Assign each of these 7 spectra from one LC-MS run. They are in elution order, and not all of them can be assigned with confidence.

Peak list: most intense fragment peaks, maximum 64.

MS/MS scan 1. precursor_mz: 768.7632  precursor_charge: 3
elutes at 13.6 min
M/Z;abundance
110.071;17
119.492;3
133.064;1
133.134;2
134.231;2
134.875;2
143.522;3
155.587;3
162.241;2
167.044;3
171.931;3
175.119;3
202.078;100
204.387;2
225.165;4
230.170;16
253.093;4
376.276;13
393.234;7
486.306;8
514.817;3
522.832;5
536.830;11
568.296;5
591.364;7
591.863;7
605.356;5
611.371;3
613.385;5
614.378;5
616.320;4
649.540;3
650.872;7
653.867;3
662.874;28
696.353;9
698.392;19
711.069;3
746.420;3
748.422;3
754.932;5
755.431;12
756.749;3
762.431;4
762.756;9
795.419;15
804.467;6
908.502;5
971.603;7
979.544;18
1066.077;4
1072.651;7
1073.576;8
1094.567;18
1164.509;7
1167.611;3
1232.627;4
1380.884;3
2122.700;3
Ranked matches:
1. (tmt)-K(tmt)AAGANTHDALVQANHAR via the M+1 peak (0.99)
Calculated mass: 2302.2660 Da
Bond coverage: 9 of 17
Fragment assignments:
mz,ion
110.071,imm(H)
175.119,y1
230.170,tag ion
253.093,int. HD
486.306,b6++
536.830,b7++
568.296,y5
605.356,b8++
616.320,y11++
653.867,b9-H2O++
662.874,b9++
696.353,y6
698.392,b10++
746.420,b11-NH3++
754.932,b11++
755.431,b11++ isotope
762.431,prec-H2O+++
762.756,prec-NH3+++
795.419,y7
804.467,b12++
908.502,y8
971.603,b6
979.544,y9
1072.651,b7
1094.567,y10

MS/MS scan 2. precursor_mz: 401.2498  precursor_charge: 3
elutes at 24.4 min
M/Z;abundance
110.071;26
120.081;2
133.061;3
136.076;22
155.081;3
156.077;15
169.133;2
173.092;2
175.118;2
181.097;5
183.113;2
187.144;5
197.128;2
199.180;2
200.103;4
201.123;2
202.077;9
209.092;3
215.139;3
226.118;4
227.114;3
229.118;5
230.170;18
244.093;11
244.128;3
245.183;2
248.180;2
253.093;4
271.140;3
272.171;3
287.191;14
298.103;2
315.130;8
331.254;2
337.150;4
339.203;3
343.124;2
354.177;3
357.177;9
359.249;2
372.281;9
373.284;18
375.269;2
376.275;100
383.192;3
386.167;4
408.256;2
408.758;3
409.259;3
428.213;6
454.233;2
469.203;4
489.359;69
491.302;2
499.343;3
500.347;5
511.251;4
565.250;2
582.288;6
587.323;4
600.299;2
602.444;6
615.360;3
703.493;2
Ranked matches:
1. LDQAATIIK(tmt) (0.99)
Calculated mass: 1200.7281 Da
Mass error: -0.4 ppm
Bond coverage: 7 of 8
Fragment assignments:
mz,ion
155.081,int. AT-H2O
173.092,int. AT
187.144,int. TI-CO
197.128,int. TI-H2O
200.103,int. QA
201.123,a2
215.139,int. TI
226.118,int. AAT-H2O
229.118,b2
230.170,tag ion
244.093,int. DQ
244.128,int. AAT
245.183,y2++
271.140,int. QAA
315.130,int. DQA
357.177,b3
359.249,y1-NH3
376.275,y1
386.167,int. DQAA
428.213,b4
489.359,y2
582.288,b6-H2O
600.299,b6
602.444,y3
703.493,y4

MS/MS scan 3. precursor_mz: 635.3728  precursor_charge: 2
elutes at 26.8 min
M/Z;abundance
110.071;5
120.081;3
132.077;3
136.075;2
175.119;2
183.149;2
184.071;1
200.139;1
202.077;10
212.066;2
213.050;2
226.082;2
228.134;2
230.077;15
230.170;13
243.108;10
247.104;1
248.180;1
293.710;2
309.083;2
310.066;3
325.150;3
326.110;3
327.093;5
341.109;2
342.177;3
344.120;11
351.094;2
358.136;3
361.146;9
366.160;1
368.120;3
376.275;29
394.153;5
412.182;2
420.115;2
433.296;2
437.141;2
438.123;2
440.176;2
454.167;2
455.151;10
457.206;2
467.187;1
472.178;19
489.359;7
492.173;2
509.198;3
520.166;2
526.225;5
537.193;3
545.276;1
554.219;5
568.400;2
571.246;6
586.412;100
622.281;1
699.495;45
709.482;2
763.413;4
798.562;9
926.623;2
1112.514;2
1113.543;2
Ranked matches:
1. NDNQVLPLK(tmt) (0.99)
Calculated mass: 1268.7291 Da
Mass error: +1.5 ppm
Bond coverage: 7 of 8
Fragment assignments:
mz,ion
200.139,int. QV-CO
212.066,b2-H2O
213.050,b2-NH3
228.134,int. QV
230.077,b2
230.170,tag ion
243.108,int. NQ
326.110,b3-H2O
327.093,b3-NH3
342.177,int. NQV
344.120,b3
358.136,int. DNQ
376.275,y1
454.167,b4-H2O
455.151,b4-NH3
457.206,int. DNQV
472.178,b4
489.359,y2
554.219,b5-NH3
568.400,y3-H2O
571.246,b5
586.412,y3
699.495,y4
798.562,y5
926.623,y6

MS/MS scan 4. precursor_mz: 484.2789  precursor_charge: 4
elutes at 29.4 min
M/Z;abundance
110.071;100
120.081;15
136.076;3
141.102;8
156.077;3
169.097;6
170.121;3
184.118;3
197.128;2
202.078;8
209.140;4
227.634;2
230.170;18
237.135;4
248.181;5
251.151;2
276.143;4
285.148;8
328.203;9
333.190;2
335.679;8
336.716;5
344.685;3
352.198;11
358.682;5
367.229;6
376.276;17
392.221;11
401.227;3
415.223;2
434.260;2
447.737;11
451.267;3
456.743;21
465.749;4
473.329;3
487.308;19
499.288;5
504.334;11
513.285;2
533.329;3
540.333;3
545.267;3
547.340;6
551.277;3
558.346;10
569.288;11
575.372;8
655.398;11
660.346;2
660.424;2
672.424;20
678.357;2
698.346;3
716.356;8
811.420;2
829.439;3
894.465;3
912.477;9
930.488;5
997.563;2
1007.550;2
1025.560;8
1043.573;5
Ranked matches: none found

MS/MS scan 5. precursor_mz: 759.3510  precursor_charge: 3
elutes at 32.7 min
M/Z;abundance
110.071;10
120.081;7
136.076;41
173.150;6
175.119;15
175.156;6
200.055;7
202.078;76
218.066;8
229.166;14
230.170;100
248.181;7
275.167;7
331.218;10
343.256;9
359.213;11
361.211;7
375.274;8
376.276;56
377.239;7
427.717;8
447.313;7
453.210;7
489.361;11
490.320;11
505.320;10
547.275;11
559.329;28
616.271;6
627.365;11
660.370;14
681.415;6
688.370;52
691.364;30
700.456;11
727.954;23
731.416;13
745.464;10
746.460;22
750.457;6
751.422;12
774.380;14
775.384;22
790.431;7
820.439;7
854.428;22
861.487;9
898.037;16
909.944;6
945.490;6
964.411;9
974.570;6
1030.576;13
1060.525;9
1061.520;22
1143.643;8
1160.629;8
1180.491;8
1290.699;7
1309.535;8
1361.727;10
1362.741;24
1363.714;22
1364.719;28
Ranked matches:
1. (tmt)-M(ox)SINYIESENSFYYDR (0.90)
Calculated mass: 2275.0306 Da
Mass error: +0.2 ppm
Bond coverage: 8 of 15
Fragment assignments:
mz,ion
120.081,imm(F)
136.076,imm(Y)
175.119,y1
230.170,tag ion
453.210,y3
616.271,y4
627.365,b4-CH4SO
691.364,b4
790.431,b5-CH4SO
854.428,b5
964.411,y7
1180.491,y9
1309.535,y10

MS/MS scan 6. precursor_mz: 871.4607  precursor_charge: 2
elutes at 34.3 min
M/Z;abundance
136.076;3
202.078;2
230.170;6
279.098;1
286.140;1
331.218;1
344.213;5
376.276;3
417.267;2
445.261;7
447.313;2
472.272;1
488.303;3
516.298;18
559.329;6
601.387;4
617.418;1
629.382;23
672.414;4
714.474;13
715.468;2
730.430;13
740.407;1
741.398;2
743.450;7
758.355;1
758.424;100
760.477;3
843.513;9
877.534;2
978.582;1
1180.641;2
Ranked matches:
1. YDLGLSDTYPGLAK(tmt) (0.90)
Calculated mass: 1740.9137 Da
Mass error: -3.9 ppm
Bond coverage: 8 of 13
Fragment assignments:
mz,ion
136.076,imm(Y)
230.170,tag ion
279.098,b2
376.276,y1
447.313,y2
617.418,y4
714.474,y5
877.534,y6
978.582,y7
1180.641,y9

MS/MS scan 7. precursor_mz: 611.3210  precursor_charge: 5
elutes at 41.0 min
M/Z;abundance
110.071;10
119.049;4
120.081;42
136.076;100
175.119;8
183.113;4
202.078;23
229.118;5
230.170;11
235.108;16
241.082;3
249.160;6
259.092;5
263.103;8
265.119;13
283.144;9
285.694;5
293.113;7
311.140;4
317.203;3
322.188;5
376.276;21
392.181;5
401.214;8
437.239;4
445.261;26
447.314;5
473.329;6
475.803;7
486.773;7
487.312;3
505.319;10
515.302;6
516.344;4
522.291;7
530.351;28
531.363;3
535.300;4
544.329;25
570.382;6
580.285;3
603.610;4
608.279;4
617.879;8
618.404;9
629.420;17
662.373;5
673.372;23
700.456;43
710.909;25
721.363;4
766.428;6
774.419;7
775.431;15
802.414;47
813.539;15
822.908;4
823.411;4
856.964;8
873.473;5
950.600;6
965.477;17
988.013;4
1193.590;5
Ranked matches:
1. (tmt)-SQVEEYLDFYEGEGVQHIAVAT(-h2o)K(tmt) (0.85)
2. anything else (0.15)
Calculated mass: 3051.5595 Da
Mass error: +3.0 ppm
Bond coverage: 18 of 22
Fragment assignments:
mz,ion
110.071,imm(H)
120.081,imm(F)
136.076,imm(Y)
229.118,int. VE
230.170,tag ion
235.108,int. DF-CO
241.082,int. EE-H2O
259.092,int. EE
263.103,int. DF
265.119,int. EY-CO
283.144,int. FY-CO
293.113,int. EY
311.140,int. FY
317.203,b1
322.188,int. HIA
376.276,y1
392.181,int. YLD
445.261,b2
475.803,y7++
530.351,y3
544.329,b3
617.879,y10++
629.420,y4
673.372,b4
700.456,y5
710.909,y12++
766.428,y13-H2O++
774.419,a5
775.431,y13++
802.414,b5
813.539,y6
856.964,y14++
950.600,y7
965.477,b6
988.013,y16++
1193.590,b8

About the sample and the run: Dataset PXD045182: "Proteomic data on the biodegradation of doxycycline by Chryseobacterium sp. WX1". Organism: Chryseobacterium sp. P567. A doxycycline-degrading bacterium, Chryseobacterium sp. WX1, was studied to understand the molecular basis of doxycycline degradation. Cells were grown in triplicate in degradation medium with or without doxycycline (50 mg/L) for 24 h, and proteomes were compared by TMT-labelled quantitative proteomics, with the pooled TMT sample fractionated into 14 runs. Conditions of this sample: strain: WX1; material: cells; time: 24 h; medium: doxycycline degradation medium. The proteins had been digested by trypsin. Fragment spectra were generated by HCD and measured on Orbitrap Exploris 480.